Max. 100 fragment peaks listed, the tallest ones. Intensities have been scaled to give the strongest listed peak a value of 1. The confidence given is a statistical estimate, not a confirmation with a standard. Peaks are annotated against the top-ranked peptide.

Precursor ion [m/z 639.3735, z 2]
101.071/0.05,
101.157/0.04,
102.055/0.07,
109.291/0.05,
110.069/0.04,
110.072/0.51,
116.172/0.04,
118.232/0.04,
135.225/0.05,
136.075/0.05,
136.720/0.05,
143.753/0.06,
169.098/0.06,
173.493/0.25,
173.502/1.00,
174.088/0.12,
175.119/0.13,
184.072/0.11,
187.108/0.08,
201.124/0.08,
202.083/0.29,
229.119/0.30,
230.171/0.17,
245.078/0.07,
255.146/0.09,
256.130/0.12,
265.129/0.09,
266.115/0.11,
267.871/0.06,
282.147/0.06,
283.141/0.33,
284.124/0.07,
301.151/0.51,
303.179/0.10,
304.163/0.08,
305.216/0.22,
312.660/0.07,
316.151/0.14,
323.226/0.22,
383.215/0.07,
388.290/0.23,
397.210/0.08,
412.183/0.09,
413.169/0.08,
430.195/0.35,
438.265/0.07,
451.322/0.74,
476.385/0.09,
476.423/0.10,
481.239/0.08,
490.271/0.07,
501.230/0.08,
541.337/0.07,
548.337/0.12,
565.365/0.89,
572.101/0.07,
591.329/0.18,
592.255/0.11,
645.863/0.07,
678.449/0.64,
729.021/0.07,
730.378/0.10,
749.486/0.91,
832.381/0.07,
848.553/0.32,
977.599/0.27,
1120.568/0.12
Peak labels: y4 749.486, y2 565.365, y1 451.322, y3 678.449, b3 301.151, b4 430.195, b3-H2O 283.141, y5 848.553, internal VE 229.119, b2 202.083, y6 977.599, cleaved tag 305.216, internal SVE 316.151, y2-NH3 548.337, a2 174.088, b2-H2O 184.072, b4-H2O 412.183, internal SV 187.108, b4-NH3 413.169, internal VE-CO 201.124, Imm-E 102.055, b3-NH3 284.124, internal SV-H2O 169.098
Leading candidate: NSVEVALNK(+304.21) [very high]
Modifications: a TMTpro tag on K9; Molecular formula: C49[13C]7H97N13[15N]2O18; Theoretical neutral mass: 1276.7312 Da; Precursor error: +1.0 ppm; Matched intensity: 56%; Backbone bonds with an ion: 7 of 8; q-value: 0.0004; Protein match: Tyrosine--tRNA ligase, cytoplasmic (Yars1, Q91WQ3); Organism: Mus musculus

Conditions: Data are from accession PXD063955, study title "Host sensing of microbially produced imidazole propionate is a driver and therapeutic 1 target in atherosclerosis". Sample organism: Mus musculus. Enzymatic digestion was performed using trypsin. Mass spectrometer: Orbitrap Fusion. Fragmentation method: HCD.